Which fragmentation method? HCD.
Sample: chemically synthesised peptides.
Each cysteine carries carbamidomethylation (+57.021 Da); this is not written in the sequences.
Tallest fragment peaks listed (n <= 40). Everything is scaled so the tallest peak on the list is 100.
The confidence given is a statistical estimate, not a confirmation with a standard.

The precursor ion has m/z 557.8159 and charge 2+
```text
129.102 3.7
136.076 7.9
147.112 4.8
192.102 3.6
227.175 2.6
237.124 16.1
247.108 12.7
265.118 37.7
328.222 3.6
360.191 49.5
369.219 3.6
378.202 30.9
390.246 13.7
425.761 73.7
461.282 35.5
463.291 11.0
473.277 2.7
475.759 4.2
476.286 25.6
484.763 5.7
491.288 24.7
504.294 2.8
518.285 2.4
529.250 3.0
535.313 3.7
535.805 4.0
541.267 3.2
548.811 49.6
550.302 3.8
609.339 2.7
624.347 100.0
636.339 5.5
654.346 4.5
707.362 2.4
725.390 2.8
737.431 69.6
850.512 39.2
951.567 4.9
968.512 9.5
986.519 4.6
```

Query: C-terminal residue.
Lysine (K).

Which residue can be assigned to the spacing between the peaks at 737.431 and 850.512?
Difference 113.081, in line with leucine or isoleucine (L/I) (residue mass 113.084).

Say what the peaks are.
147.112 -> y1 +K, 390.246 -> y3 +SR, 461.282 -> y4 +A, 624.347 -> y5 +Y, 737.431 -> y6 +L, 369.219 -> y6²⁺, 850.512 -> y7 +I, 425.761 -> y7²⁺, 951.567 -> y8 +T, 476.286 -> y8²⁺, 265.118 -> b2 +YT, 378.202 -> b3 +I, 491.288 -> b4 +L, 654.346 -> b5 +Y, 725.390 -> b6 +A, 968.512 -> b8 +SR, 484.763 -> b8²⁺, 129.102 -> y1-H2O, 247.108 -> b2-H2O, 360.191 -> b3-H2O, 473.277 -> b4-H2O, 636.339 -> b5-H2O, 475.759 -> b8-H2O²⁺, 237.124 -> a2, 463.291 -> a4, 548.811 -> p-H2O²⁺, 227.175 -> int IL, 328.222 -> int TIL, 136.076 -> immonium Y

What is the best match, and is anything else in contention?
YTILYASRK (very strong)

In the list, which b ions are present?
b2, b3, b4, b5, b6 and b8.

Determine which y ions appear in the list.
y1, y3, y4, y5, y6, y7 and y8.

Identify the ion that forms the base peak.
The identity of the m/z 624.347 peak is y5: the last 5 residues (YASRK), charge 1+.